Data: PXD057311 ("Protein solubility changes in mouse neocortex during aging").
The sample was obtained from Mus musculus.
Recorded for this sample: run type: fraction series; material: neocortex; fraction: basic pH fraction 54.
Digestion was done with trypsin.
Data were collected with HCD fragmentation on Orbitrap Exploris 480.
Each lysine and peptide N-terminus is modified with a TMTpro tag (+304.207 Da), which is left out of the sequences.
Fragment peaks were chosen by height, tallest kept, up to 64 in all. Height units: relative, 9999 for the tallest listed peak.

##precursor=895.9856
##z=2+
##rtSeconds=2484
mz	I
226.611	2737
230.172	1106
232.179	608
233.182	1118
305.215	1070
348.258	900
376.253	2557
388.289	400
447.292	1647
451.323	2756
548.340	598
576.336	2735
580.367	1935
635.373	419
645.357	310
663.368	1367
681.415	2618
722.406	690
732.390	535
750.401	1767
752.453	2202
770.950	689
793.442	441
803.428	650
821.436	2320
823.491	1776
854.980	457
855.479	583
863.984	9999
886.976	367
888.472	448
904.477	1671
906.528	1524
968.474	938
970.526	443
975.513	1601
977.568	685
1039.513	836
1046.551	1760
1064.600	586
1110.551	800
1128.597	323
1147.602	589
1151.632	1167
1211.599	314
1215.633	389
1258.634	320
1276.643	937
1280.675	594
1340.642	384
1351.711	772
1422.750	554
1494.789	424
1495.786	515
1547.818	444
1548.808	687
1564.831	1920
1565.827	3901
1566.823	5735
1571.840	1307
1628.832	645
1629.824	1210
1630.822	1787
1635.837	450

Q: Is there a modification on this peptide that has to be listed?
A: Yes. Reportable: oxidation on M7.

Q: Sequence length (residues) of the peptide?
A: Number of residues: 12.

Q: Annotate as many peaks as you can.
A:
305.215,whole tag
348.258,a1
376.253,b1
447.292,b2
451.323,y1
548.340,a3
576.336,b3
580.367,y2
635.373,a4
645.357,b4-H2O
663.368,b4
681.415,y3
722.406,a5
732.390,b5-H2O
750.401,b5
752.453,y4
793.442,a6
803.428,b6-H2O
821.436,b6
823.491,y5
863.984,precursor-CH4SO^2
886.976,precursor-H2O^2
904.477,b7-CH4SO
906.528,y6-CH4SO
968.474,b7
970.526,y6
975.513,b8-CH4SO
977.568,y7-CH4SO
1039.513,b8
1046.551,b9-CH4SO
1064.600,y8-CH4SO
1110.551,b9
1128.597,y8
1147.602,b10-CH4SO
1151.632,y9-CH4SO
1211.599,b10
1215.633,y9
1276.643,b11-CH4SO
1280.675,y10-CH4SO
1340.642,b11
1351.711,y11-CH4SO

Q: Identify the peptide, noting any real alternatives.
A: AAESSAM(ox)AATEK (confidence 99%)

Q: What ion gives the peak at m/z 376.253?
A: The signal at m/z 376.253 corresponds to b1, namely the first residue (A), charge 1+.